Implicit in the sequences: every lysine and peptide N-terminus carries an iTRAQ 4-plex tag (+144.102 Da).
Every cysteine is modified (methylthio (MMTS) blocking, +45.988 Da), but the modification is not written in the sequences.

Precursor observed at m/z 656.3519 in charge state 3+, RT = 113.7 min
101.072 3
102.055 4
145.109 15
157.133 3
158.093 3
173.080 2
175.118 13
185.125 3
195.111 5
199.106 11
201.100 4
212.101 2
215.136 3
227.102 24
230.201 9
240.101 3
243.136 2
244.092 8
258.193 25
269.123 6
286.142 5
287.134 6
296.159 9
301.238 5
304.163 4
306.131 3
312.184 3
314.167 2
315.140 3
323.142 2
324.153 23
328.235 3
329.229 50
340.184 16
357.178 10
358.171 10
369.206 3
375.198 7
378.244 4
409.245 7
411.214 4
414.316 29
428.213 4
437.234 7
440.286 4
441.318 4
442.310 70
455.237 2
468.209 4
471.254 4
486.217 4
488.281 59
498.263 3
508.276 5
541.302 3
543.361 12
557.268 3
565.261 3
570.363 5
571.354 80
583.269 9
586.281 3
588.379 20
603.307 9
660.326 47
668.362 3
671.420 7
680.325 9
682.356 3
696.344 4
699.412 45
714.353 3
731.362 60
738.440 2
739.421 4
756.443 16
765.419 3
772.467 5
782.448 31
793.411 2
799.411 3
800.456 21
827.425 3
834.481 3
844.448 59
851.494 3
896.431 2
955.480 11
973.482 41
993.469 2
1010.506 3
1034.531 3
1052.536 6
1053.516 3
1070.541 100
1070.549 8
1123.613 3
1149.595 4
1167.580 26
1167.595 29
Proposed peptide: LALEQTPPELAGDIAER
Confidence in the match: high, 99%
Elemental formula: C83[13C]3H143N22[15N]O29
Precursor mass error: -7.8 ppm
Cleavages seen: 16 of 16
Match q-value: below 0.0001
Protein match: Cell shape-determining protein MreB (mreB, A0A2W1KDQ0)
Location: 274-290
Measured neutral mass: 1966.034 Da
Ion assignments: Q immonium at 101.072, E immonium at 102.055, tag ion at 145.109, y1-NH3 at 158.093, y1 at 175.118, int(PP) at 195.111, int(TP) at 199.106, int(PE) at 227.102, a1 at 230.201, int(AGD) at 244.092, b1 at 258.193, y2-NH3 at 287.134, int(TPP) at 296.159, a2 at 301.238, y2 at 304.163, int(ALE) at 314.167, int(PPE) at 324.153, b2 at 329.229, int(PEL) at 340.184, y7-H2O²⁺ at 357.178, y3-NH3 at 358.171, y3 at 375.198, a3 at 414.316, b3 at 442.310, y4-NH3 at 471.254, y4 at 488.281, int(PPELA) at 508.276, a4 at 543.361, b4 at 571.354, int(PELAGD) at 583.269, y5-NH3 at 586.281, y5 at 603.307, y6 at 660.326, a5 at 671.420, b5 at 699.412, y7 at 731.362, a6 at 772.467, b6-H2O at 782.448, b6 at 800.456, y8-NH3 at 827.425, y8 at 844.448, y9-H2O at 955.480, y9 at 973.482, y10-H2O at 1052.536, y10-NH3 at 1053.516, y10 at 1070.549, b9 at 1123.613, y11-H2O at 1149.595, y11 at 1167.595

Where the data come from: The sample was obtained from Acidithiobacillus ferrooxidans ATCC 53993. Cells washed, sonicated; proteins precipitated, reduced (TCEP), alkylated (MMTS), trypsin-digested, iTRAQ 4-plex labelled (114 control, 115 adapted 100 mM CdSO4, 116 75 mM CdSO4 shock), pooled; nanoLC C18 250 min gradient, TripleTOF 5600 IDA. Sample conditions: strain: ATCC 53993; material: cells; itraq mix: control (114), adapted to 100 mM CdSO4 (115), 60 min shock in 75 mM CdSO4 (116). Enzyme used for proteolysis: trypsin. Tandem mass spectra were obtained on TripleTOF 5600.